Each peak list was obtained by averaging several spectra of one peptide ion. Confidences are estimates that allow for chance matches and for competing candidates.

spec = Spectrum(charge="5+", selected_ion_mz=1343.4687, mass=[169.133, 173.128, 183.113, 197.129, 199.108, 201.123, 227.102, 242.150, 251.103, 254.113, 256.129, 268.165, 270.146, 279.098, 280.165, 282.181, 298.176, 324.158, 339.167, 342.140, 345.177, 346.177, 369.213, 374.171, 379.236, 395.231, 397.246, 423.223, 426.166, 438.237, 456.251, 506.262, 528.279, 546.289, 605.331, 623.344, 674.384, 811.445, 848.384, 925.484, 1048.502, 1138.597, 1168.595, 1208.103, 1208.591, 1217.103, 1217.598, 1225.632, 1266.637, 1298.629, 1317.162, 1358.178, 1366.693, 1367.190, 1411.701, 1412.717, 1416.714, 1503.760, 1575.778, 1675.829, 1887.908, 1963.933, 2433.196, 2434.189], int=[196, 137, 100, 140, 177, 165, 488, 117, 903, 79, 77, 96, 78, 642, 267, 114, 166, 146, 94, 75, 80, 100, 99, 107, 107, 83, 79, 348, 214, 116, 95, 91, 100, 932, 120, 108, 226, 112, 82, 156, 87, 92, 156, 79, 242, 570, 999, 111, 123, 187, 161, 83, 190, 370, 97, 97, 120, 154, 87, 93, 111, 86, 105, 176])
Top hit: DYFPEPVTVSWNSGALTSGVHTFPAVLQSSGLYSLSSVVTVPSSSLGTQTYIC[+57.0215]NVNHKPSNTK
P(correct): 0.90
Mods: carbamidomethylation on C53 | Molecular formula: C299H459N77O97S | Calculated mass: 6712.3072 Da | Cleavages seen: 16 of 62
Peak annotations:
m/z 1217.598: y22++ iso1
m/z 546.289: y5
m/z 251.103: a2
m/z 279.098: b2
m/z 1217.103: y22++
m/z 227.102: PE internal
m/z 1367.190: y25++ iso1
m/z 423.223: PEPV internal
m/z 280.165: PVT-H2O internal
m/z 1208.591: y22-NH3++
m/z 674.384: y6
m/z 426.166: b3
m/z 169.133: PV-CO internal
m/z 1366.693: y25++
m/z 1298.629: y11
m/z 199.108: PE-CO internal
m/z 2434.189: y22 iso1
m/z 298.176: PVT internal
m/z 201.123: VT internal
m/z 1317.162: y24++
m/z 925.484: y8
m/z 324.158: PEP internal
m/z 197.129: PV internal
m/z 173.128: VT-CO internal
m/z 1266.637: y23++
m/z 242.150: LQ internal
m/z 811.445: y7
m/z 1887.908: y16-NH3
m/z 623.344: PEPVTV internal
m/z 374.171: FPE internal
m/z 2433.196: y22
m/z 183.113: VT-H2O internal
m/z 346.177: TFP internal
m/z 528.279: y5-H2O
m/z 1412.717: y12 iso1
m/z 1411.701: y12
m/z 268.165: PAV internal
m/z 1675.829: y14
m/z 1138.597: y10
m/z 506.262: QTYI internal
m/z 1048.502: b9
m/z 1358.178: y25-NH3++
m/z 848.384: b7
m/z 345.177: y3-NH3
m/z 397.246: PVTV internal
m/z 1208.103: y22-H2O++

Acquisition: The peptide ions were fragmented by HCD.